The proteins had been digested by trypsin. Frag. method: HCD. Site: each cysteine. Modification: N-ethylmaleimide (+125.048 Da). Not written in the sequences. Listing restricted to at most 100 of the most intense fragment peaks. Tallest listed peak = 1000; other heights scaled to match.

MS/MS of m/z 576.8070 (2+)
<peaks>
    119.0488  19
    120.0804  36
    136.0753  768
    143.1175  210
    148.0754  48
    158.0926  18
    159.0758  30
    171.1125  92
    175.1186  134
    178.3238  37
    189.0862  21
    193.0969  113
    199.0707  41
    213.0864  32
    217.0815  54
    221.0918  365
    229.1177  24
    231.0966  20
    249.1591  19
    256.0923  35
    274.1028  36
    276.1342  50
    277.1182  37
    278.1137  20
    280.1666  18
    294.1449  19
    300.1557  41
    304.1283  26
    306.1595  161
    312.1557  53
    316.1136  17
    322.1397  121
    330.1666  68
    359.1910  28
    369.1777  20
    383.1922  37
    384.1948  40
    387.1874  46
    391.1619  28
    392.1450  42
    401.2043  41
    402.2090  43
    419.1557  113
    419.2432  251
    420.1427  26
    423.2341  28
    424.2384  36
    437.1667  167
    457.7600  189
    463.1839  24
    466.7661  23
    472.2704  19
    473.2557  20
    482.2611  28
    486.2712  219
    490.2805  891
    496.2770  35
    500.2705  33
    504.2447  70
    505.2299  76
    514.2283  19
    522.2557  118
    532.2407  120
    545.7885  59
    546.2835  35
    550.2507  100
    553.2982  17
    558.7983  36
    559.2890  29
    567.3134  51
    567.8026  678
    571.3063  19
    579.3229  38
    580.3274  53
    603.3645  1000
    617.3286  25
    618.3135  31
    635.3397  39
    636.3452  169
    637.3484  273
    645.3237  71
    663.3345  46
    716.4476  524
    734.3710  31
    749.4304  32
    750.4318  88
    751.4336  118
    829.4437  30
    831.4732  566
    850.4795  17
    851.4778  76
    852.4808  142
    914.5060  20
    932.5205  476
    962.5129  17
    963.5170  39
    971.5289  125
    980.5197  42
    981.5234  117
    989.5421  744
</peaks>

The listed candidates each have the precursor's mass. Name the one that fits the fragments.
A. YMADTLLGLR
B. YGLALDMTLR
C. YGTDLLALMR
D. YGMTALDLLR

Result: C, YGTDLLALMR. Matched fragment ions of the b and y series: 2 for A, 5 for B, 16 for C and 5 for D.

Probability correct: 0.99
Fragment annotation:
- immonium Y, 136.0753
- y1-NH3, 158.0926
- int(GT), 159.0758
- y1, 175.1186
- int(TD-CO), 189.0862
- a2, 193.0969
- int(TD-H2O), 199.0707
- int(TD), 217.0815
- b2, 221.0918
- int(DL), 229.1177
- int(GTD-H2O), 256.0923
- int(GTD), 274.1028
- a3, 294.1449
- b3-H2O, 304.1283
- y2, 306.1595
- int(TDL-H2O), 312.1557
- b3, 322.1397
- int(TDL), 330.1666
- int(GTDL), 387.1874
- b4-H2O, 419.1557
- y3, 419.2432
- b4, 437.1667
- y8-H2O^2, 457.7600
- y8^2, 466.7661
- y4-H2O, 472.2704
- y4-NH3, 473.2557
- y9-H2O^2, 486.2712
- y4, 490.2805
- a5, 522.2557
- b5-H2O, 532.2407
- b5, 550.2507
- prec-H2O^2, 567.8026
- y5, 603.3645
- a6, 635.3397
- b6-H2O, 645.3237
- b6, 663.3345
- y6, 716.4476
- b7, 734.3710
- b8-H2O, 829.4437
- y7, 831.4732
- y8-H2O, 914.5060
- y8, 932.5205
- y9-H2O, 971.5289
- y9, 989.5421